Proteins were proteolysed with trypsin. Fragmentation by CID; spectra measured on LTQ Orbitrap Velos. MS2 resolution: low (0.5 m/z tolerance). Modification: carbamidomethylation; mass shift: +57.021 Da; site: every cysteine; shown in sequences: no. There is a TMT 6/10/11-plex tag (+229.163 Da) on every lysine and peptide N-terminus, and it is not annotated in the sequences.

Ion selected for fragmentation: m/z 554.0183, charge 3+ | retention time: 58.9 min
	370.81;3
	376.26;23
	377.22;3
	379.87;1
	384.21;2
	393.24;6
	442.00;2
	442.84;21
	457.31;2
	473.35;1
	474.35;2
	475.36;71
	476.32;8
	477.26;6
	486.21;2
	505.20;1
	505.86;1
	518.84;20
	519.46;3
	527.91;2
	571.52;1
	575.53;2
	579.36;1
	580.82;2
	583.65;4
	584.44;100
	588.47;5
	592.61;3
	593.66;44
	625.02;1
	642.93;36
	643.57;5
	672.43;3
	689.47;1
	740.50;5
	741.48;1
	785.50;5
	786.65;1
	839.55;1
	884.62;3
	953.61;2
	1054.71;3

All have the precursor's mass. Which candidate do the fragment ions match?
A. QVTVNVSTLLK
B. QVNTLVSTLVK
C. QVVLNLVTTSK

B

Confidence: 99%
Ions assigned: 376.26 y1 | 475.36 y2 | 588.47 y3 | 672.43 b4 | 785.50 b5 | 393.24 b5(2+) | 884.62 b6 | 442.84 b6(2+) | 593.66 b9(2+) | 642.93 b10(2+) | 1054.71 b8-H2O | 527.91 b8-H2O(2+) | 584.44 b9-H2O(2+) | 377.22 y1 isotope | 476.32 y2 isotope | 786.65 b5 isotope